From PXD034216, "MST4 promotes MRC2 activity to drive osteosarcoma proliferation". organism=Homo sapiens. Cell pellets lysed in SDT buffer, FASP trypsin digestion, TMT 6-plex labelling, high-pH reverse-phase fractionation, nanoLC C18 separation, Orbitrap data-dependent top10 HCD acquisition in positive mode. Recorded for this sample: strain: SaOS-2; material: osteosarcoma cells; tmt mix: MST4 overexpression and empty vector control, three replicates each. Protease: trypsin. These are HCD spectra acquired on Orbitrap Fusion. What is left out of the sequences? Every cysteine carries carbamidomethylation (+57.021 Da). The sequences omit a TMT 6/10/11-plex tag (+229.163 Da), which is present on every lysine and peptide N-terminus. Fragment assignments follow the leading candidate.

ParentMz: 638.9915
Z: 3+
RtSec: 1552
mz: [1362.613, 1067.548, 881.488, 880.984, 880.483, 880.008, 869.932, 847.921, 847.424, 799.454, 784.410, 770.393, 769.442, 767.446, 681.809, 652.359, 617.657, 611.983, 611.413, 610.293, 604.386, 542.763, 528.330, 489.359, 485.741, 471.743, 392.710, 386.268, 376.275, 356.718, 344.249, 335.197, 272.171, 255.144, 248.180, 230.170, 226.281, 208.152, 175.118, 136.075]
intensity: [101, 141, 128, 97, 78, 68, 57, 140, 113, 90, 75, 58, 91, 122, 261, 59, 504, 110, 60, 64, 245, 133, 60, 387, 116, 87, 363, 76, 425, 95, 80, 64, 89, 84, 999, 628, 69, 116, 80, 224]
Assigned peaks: y1 376.275, y2 489.359, y3 604.386, y4 767.446, y5 881.488, y7 1067.548, b5-CH4SO 784.410, b10-CH4SO 1362.613, p-CH4SO+++ 617.657, Imm-Y 136.075, intact tag 230.170
Best match: M[Oxidation]RAEDGENYDIK 99%
PTMs: oxidation on M1 | Monoisotopic mass: 1913.9559 Da | Matched intensity: 44% | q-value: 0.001 | Source protein: Tubulin-specific chaperone A (TBCA, O75347)